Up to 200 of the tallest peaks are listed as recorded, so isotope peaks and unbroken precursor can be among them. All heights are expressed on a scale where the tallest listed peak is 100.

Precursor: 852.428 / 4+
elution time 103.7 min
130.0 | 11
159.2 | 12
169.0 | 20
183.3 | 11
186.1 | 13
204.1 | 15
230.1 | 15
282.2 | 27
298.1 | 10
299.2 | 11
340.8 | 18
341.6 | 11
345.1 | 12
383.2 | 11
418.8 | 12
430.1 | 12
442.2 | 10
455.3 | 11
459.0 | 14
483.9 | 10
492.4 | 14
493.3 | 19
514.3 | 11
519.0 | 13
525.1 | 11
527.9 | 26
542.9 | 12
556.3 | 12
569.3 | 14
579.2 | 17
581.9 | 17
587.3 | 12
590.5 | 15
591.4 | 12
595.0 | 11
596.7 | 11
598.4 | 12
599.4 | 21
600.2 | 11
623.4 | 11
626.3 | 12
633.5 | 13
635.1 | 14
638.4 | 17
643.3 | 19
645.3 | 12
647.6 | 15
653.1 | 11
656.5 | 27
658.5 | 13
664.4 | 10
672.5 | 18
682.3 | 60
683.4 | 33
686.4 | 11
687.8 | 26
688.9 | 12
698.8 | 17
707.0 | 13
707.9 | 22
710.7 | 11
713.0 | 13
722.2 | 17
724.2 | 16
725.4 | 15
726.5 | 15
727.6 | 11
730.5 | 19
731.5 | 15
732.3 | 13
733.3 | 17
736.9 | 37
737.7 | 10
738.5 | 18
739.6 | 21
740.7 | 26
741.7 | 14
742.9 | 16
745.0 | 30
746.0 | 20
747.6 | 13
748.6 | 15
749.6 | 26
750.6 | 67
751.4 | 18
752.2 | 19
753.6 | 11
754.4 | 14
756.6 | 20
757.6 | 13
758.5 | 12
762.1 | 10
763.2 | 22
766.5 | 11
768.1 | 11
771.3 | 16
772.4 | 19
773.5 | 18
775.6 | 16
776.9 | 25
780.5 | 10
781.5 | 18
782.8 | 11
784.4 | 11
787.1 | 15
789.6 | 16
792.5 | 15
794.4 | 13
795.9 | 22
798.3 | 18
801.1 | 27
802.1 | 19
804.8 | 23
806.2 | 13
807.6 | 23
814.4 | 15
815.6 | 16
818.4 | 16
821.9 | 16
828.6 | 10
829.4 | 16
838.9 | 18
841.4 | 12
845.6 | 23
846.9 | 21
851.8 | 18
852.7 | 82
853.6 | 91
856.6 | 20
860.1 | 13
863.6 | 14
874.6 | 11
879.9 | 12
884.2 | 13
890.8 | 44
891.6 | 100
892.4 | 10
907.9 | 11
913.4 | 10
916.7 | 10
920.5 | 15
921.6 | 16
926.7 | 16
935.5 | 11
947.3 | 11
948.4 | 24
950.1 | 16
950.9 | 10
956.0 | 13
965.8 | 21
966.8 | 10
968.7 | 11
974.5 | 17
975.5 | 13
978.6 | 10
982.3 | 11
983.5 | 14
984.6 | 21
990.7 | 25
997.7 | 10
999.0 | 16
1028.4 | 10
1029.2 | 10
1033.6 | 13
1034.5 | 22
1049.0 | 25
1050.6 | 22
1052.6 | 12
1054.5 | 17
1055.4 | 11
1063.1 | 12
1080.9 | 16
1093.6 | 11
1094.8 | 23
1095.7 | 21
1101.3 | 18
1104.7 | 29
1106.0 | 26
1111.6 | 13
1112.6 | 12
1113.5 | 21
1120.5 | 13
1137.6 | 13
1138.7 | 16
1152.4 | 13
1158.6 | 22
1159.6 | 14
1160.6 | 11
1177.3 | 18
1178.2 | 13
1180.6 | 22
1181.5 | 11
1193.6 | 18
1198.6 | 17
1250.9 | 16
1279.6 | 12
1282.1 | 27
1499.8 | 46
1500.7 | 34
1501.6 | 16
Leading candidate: GSRPGPAGTMAAGSITTLPALPEDGGSGAFPPGHFK, probability 90%
PTMs: none
Elemental formula: C150H232N42O47S
Matched intensity: 14%
Bonds covered: 12 of 35
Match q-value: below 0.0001
Source protein: Fibroblast growth factor 2 (FGF2, P09038)
Location: 125-160
Taxon: Homo sapiens
Neutral mass: 3405.683 Da
Interpreted peaks: 682.3 (y(6)), 829.4 (y(7) +F), 1158.6 (y(12)), 1499.8 (y(15) +PED), 750.6 (y(15)++), 890.8 (y(18)++ +PAL), 1177.3 (y(24)++), 455.3 (b(5)), 623.4 (b(7) +PA), 781.5 (b(9) +GT), 983.5 (b(11) +MA), 1054.5 (b(12) +A), 1111.6 (b(13) +G), 1198.6 (b(14) +S), 683.4 (y(6) 13C), 1055.4 (b(12) 13C), 1112.6 (b(13) 13C), 1159.6 (y(12) 13C), 1500.7 (y(15) 13C)

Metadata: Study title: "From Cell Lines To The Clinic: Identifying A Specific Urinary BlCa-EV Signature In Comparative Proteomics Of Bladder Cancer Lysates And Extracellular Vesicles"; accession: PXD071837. The sample material stems from Homo sapiens. Digestion was done with trypsin. Acquisition: HCD on Orbitrap Eclipse. MS2 resolution: low (0.5 m/z tolerance).